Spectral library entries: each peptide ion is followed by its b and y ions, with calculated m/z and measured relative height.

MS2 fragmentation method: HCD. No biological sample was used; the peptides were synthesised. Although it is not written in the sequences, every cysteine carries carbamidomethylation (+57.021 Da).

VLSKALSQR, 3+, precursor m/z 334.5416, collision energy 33
175.119   140 <y1> / 213.160   20 <b2> / 303.178   30 <y2>
351.716   60 <y6^2+> / 390.210   220 <y3> / 395.233   50 <y7^2+>
503.294   350 <y4> / 574.331   999 <y5> / 702.426   110 <y6>
789.458   120 <y7>

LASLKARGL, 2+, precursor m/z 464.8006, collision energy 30
132.102   220 <y1> / 185.128   519 <b2> / 272.160   210 <b3>
272.682   50 <y5^2+> / 329.224   100 <y6^2+> / 345.224   30 <y3>
370.742   50 <b7^2+> / 372.740   939 <y7^2+> / 385.245   50 <b4>
399.253   120 <b8^2+> / 408.259   999 <y8^2+> / 416.262   440 <y4>
544.357   500 <y5> / 657.441   230 <y6> / 744.473   669 <y7>
815.510   410 <y8>

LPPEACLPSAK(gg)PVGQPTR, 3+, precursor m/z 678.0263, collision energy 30
175.119   30 <y1> / 211.144   130 <b2> / 373.219   80 <y3>
377.714   180 <y7^2+> / 498.783   80 <y8^2+> / 501.278   20 <y4>
508.277   20 <b5> / 558.299   210 <y5> / 626.344   110 <y11^2+>
657.368   60 <y6> / 668.307   130 <b6> / 682.886   20 <y12^2+>
754.421   999 <y7> / 762.901   20 <y13^2+> / 781.391   120 <b7>
798.420   40 <y14^2+> / 911.467   280 <y16^2+> / 959.994   60 <y17^2+>
996.559   50 <y8> / 1036.513   40 <b10> / 1067.596   40 <y9>
1154.628   30 <y10> / 1251.680   250 <y11> / 1278.651   20 <b11>
1364.765   40 <y12>

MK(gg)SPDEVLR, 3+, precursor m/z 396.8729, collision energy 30
175.119   769 <y1> / 194.139   50 <y3^2+> / 279.639   20 <b4^2+>
288.203   999 <y2> / 337.152   30 <b5^2+> / 364.701   140 <y6^2+>
374.186   230 <b2> / 387.271   629 <y3> / 408.217   20 <y7^2+>
461.218   370 <b3> / 516.314   599 <y4> / 529.285   20 <y8^2+>
631.341   320 <y5> / 673.297   80 <b5> / 728.394   240 <y6>
802.340   80 <b6> / 815.426   130 <y7>

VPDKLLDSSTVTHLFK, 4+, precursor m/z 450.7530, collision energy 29
147.113   450 <y1> / 197.128   90 <b2> / 294.181   509 <y2>
372.724   190 <y6^2+> / 407.265   160 <y3> / 466.764   320 <y8^2+>
510.280   160 <y9^2+> / 544.324   430 <y4> / 567.645   909 <y15^3+>
567.793   160 <y10^2+> / 624.335   260 <y11^2+> / 645.372   999 <y5>
680.877   180 <y12^2+> / 744.440   500 <y6> / 744.925   170 <y13^2+>
802.438   180 <y14^2+> / 845.488   609 <y7> / 932.520   170 <y8>
1019.552   130 <y9> / 1134.579   150 <y10>

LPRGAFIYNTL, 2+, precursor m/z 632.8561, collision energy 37
132.102   120 <y1> / 233.150   310 <y2> / 321.690   30 <b6^2+>
347.193   20 <y3> / 367.245   60 <b3> / 424.267   10 <b4>
495.304   60 <b5> / 567.309   20 <b10^2+> / 642.372   779 <b6>
755.456   999 <b7> / 918.520   529 <b8> / 1032.562   450 <b9>
1133.610   20 <b10> / 1151.621   20 <y10>

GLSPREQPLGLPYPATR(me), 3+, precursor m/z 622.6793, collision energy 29
171.113   40 <b2> / 189.135   10 <y1> / 229.640   50 <y4^2+>
258.145   20 <b3> / 359.698   220 <y6^2+> / 384.704   30 <b7^2+>
416.240   20 <y7^2+> / 433.230   100 <b8^2+> / 458.272   350 <y4>
489.772   50 <b9^2+> / 518.283   160 <b10^2+> / 574.825   100 <b11^2+>
621.336   70 <y5> / 718.388   999 <y6> / 768.400   140 <b7>
804.946   80 <y14^2+> / 831.472   30 <y7> / 848.462   110 <y15^2+>
865.453   40 <b8> / 888.494   210 <y8> / 978.537   40 <b9>
1001.578   20 <y9> / 1035.558   370 <b10> / 1148.642   290 <b11>

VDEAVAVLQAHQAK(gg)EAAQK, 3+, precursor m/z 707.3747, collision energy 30
147.113   30 <y1> / 215.103   360 <b2> / 275.171   70 <y2>
344.145   230 <b3> / 346.208   60 <y3> / 415.182   350 <b4>
417.246   80 <y4> / 514.251   60 <b5> / 546.288   60 <y5>
562.794   60 <y9^2+> / 585.288   70 <b6> / 598.313   60 <y10^2+>
631.330   20 <b12^2+> / 662.342   110 <y11^2+> / 666.849   20 <b13^2+>
684.356   20 <b7> / 718.884   380 <y12^2+> / 768.418   340 <y13^2+>
788.426   50 <y6> / 803.937   999 <y14^2+> / 853.471   460 <y15^2+>
859.463   80 <y7> / 888.989   300 <y16^2+> / 953.511   200 <y17^2+>
987.522   70 <y8> / 1011.024   210 <y18^2+> / 1124.581   100 <y9>
1195.618   80 <y10> / 1261.654   20 <b12> / 1323.676   30 <y11>
1332.691   20 <b13> / 1436.760   20 <y12>

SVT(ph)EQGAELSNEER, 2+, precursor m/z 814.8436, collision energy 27
175.119   70 <y1> / 187.108   150 <b2> / 304.162   110 <y2>
368.122   60 <b3> / 433.204   50 <y3> / 497.164   50 <b4>
547.247   160 <y4> / 566.765   50 <y10^2+> / 634.279   360 <y5>
747.363   320 <y6> / 876.406   370 <y7> / 947.443   180 <y8>
1004.464   999 <y9> / 1132.523   470 <y10> / 1261.566   150 <y11>

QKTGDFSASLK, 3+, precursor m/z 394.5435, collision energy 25
147.113   240 <y1> / 209.637   30 <y4^2+> / 253.153   100 <y5^2+>
260.197   140 <y2> / 265.632   30 <b5^2+> / 326.687   90 <y6^2+>
339.166   30 <b6^2+> / 347.229   410 <y3> / 382.682   10 <b7^2+>
415.230   20 <b4> / 418.266   699 <y4> / 463.235   10 <y9^2+>
505.298   999 <y5> / 527.282   90 <y10^2+> / 530.257   60 <b5>
652.366   190 <y6> / 677.325   20 <b6> / 767.393   40 <y7>
824.415   90 <y8> / 925.463   100 <y9>

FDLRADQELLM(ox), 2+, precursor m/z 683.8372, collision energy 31
166.053   999 <y1> / 263.103   90 <b2> / 279.137   529 <y2>
392.221   40 <y3> / 423.709   20 <b7^2+> / 488.230   120 <b8^2+>
532.288   20 <b4> / 544.772   40 <b9^2+> / 603.325   20 <b5>
718.352   80 <b6> / 846.410   60 <b7> / 975.453   380 <b8>
1088.537   430 <b9> / 1201.621   330 <b10>